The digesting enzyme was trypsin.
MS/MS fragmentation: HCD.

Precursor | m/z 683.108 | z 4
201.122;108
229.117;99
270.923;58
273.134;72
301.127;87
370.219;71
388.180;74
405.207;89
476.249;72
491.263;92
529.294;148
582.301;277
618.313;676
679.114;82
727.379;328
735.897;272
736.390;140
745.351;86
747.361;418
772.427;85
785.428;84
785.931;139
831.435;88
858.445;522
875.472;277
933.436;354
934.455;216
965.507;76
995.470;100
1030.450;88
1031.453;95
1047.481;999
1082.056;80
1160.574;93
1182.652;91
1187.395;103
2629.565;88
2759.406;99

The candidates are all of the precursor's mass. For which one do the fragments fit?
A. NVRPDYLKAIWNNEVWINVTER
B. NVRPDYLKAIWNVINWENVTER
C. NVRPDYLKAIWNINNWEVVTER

B.

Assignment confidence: 99%
Peak annotations: 1047.48 -> y(8), 618.31 -> y(5), 858.45 -> b(7), 747.36 -> y(6), 933.44 -> y(7), 727.38 -> b(12)-17^2, 582.30 -> b(5), 735.90 -> b(12)^2, 529.29 -> b(9)^2, 785.93 -> b(13)^2 M+1, 201.12 -> VT internal, 1031.45 -> y(8)-17 M+1, 1160.57 -> y(9), 405.21 -> y(3), 1030.45 -> y(8)-17, 301.13 -> WN internal, 745.35 -> b(6), 785.43 -> b(13)^2, 388.18 -> y(3)-17, 273.13 -> WN-28 internal, 370.22 -> b(3)